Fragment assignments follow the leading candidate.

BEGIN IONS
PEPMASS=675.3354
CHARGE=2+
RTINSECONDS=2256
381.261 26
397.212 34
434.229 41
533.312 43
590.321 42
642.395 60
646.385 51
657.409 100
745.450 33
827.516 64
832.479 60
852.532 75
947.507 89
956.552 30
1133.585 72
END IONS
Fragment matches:
434.229	y4
646.385	y6 +IV
745.450	y7 +V
832.479	y8 +S
947.507	y9 +D
1133.585	y10 +W
ID: TDWDSVIVSEAK
Match confidence: confident
Modifications: none
Chemical formula: C59H92N14O22
Monoisotopic mass: 1348.6511 Da
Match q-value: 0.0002
Precursor neutral mass: 1348.656 Da

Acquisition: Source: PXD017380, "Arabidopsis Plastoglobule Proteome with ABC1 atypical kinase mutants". The sample was obtained from Arabidopsis thaliana. The sample: strain: Col-0; time: 2.5 weeks growth; medium: soil, 16 hour photoperiod. Protein cleavage by trypsin. Run on Q Exactive.